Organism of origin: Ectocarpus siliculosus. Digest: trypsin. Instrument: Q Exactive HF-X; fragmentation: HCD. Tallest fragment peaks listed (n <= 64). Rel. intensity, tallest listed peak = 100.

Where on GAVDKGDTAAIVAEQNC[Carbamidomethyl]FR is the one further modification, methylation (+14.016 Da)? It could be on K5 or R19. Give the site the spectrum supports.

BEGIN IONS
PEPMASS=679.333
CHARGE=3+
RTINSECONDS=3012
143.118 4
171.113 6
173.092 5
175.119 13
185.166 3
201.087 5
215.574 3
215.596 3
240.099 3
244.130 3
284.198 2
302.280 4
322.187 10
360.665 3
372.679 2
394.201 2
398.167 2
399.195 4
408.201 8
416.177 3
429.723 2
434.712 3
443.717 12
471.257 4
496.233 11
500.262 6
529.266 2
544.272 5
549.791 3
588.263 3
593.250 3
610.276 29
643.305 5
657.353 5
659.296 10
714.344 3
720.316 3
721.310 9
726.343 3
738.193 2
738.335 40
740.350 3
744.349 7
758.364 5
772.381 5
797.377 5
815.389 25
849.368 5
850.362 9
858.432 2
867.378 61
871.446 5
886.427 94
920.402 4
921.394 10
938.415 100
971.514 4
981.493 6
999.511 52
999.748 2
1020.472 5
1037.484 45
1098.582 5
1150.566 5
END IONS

y6 at 867.378, b10 at 886.427 and y7 at 938.415 can be matched with the modification on R19, but not with it on K5. The site is R19: GAVDKGDTAAIVAEQNC[Carbamidomethyl]FR[Methyl].

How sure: almost certain
Fragment annotation:
| m/z | ion |
|---|---|
| 143.118 | int. AV-CO |
| 171.113 | int. AV |
| 173.092 | int. TA |
| 201.087 | int. AE |
| 244.130 | int. DK |
| 284.198 | int. AIV |
| 372.679 | b8++ |
| 399.195 | b9-H2O++ |
| 408.201 | b9++ |
| 416.177 | int. DKGD |
| 434.712 | b10-H2O++ |
| 443.717 | b10++ |
| 471.257 | b5 |
| 496.233 | y3 |
| 500.262 | b11++ |
| 549.791 | b12++ |
| 593.250 | y4-NH3 |
| 610.276 | y4 |
| 643.305 | b7 |
| 721.310 | y5-NH3 |
| 726.343 | b8-H2O |
| 738.335 | y5 |
| 744.349 | b8 |
| 797.377 | b9-H2O |
| 815.389 | b9 |
| 849.368 | y6-H2O |
| 858.432 | a10 |
| 867.378 | y6 |
| 886.427 | b10 |
| 920.402 | y7-H2O |
| 921.394 | y7-NH3 |
| 938.415 | y7 |
| 971.514 | a11 |
| 981.493 | b11-H2O |
| 999.511 | b11 |
| 1037.484 | y8 |
| 1098.582 | b12 |
| 1150.566 | y9 |